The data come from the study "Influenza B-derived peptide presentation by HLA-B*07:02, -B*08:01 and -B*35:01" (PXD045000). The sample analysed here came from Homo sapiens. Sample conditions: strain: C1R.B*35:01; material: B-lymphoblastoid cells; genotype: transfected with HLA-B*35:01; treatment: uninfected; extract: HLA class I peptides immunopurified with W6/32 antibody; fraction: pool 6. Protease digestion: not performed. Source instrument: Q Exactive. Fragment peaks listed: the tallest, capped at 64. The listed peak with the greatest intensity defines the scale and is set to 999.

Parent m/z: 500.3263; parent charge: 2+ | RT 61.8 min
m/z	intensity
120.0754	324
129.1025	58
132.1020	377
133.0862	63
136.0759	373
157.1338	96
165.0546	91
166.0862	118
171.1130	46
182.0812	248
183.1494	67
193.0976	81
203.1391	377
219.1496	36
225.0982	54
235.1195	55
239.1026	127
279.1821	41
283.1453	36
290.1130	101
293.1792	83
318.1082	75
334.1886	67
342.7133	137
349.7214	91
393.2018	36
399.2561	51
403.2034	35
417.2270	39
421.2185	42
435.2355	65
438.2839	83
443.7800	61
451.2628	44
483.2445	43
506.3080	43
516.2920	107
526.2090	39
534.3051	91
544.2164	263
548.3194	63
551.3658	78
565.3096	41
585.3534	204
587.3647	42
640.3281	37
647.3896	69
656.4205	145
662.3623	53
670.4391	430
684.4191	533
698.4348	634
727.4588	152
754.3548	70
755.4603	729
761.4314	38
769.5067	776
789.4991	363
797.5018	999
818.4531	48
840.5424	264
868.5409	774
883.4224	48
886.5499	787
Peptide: LPARIFVAL
P(correct): 99%
Lower-ranked matches: none
Monoisotopic mass: 998.6277 Da; Precursor mass error: +10.4 ppm; Intensity explained: 60%; Cleavages seen: 7 of 8; Protein's organism: Homo sapiens; Residues the ladder does not order: A3-R4
Interpreted peaks: 132.1020 y1 +L, 203.1391 y2 +A, 789.4991 y7, 886.5499 y8 +P, 443.7800 y8 2+, 438.2839 b4, 551.3658 b5 +I, 698.4348 b6 +F, 349.7214 b6 2+, 797.5018 b7 +V, 399.2561 b7 2+, 868.5409 b8 +A, 183.1494 a2, 670.4391 a6, 769.5067 a7, 840.5424 a8, 171.1130 internal VA, 585.3534 internal PARIF, 684.4191 internal PARIFV
Probably co-isolated: VPHSIINGY [z=2] - 182.0812 y1, 239.1026 y2, 334.1886 b3, 421.2185 b4, 534.3051 b5, 647.3896 b6, 761.4314 b7, 818.4531 b8